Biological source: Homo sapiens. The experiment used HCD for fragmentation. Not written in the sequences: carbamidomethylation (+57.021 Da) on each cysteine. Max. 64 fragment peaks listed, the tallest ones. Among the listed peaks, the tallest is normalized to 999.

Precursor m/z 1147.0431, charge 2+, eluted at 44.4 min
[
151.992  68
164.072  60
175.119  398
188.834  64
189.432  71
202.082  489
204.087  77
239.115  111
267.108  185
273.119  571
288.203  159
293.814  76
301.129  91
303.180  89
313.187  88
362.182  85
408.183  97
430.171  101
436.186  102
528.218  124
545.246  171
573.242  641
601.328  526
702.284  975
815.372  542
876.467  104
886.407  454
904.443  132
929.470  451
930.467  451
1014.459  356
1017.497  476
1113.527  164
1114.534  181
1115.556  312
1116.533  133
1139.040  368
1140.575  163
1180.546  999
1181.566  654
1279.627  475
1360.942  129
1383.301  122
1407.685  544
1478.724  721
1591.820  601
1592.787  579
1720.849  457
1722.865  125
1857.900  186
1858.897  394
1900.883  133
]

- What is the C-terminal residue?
  Arginine (R)

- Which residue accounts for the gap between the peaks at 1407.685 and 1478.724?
  The spacing comes out at 71.039. That corresponds to alanine (A), residue mass 71.037.

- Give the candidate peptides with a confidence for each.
  SNAYHELAQVYSTNNPSELR 99%

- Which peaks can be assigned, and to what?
  175.119 y1 +R; 288.203 y2 +L; 601.328 y5 +PSE; 930.467 y8 +TNN; 1017.497 y9 +S; 1180.546 y10 +Y; 1279.627 y11 +V; 1407.685 y12 +Q; 1478.724 y13 +A; 1591.820 y14 +L; 1720.849 y15 +E; 1857.900 y16 +H; 202.082 b2 +SN; 273.119 b3 +A; 436.186 b4 +Y; 573.242 b5 +H; 702.284 b6 +E; 815.372 b7 +L; 886.407 b8 +A; 1014.459 b9 +Q; 1113.527 b10 +V; 545.246 a5; 239.115 int(HE-28); 267.108 int(HE); 301.129 int(YH); 313.187 int(LAQ); 430.171 int(YHE); 1114.534 b10 iso1; 1858.897 y16 iso1

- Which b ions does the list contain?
  b2, b3, b4, b5, b6, b7, b8, b9 and b10.

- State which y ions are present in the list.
  y1, y2, y5, y8, y9, y10, y11, y12, y13, y14, y15 and y16.